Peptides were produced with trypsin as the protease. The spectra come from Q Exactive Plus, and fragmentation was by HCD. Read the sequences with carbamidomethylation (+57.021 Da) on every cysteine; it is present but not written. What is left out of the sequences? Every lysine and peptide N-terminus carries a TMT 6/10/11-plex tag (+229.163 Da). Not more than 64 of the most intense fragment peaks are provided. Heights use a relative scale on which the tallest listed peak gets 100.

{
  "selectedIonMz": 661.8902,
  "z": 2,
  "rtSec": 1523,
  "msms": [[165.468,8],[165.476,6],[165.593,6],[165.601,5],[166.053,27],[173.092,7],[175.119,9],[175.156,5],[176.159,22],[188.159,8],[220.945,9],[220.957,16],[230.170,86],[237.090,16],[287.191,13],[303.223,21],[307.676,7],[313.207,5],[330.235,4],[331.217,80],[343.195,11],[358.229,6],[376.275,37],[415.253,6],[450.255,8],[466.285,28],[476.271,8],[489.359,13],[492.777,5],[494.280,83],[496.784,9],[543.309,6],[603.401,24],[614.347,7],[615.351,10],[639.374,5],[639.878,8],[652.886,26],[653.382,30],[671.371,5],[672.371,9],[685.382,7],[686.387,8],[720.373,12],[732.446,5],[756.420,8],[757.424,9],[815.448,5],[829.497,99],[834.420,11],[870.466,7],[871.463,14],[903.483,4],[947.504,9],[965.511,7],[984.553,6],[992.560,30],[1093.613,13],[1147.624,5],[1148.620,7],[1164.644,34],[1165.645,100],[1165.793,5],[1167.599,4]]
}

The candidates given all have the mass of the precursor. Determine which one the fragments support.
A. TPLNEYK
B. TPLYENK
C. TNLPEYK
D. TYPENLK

Candidate D: TYPENLK.

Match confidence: firm, 99%
Interpreted peaks: 376.275 [y1 +K], 489.359 [y2 +L], 603.401 [y3 +N], 732.446 [y4 +E], 829.497 [y5 +P], 415.253 [y5++], 992.560 [y6 +Y], 496.784 [y6++], 331.217 [b1 +T], 494.280 [b2 +Y], 720.373 [b4 +PE], 834.420 [b5 +N], 947.504 [b6 +L], 476.271 [b2-H2O], 303.223 [a1], 466.285 [a2], 652.886 [precursor-H2O++], 230.170 [cleaved tag], 653.382 [precursor-H2O++ isotope]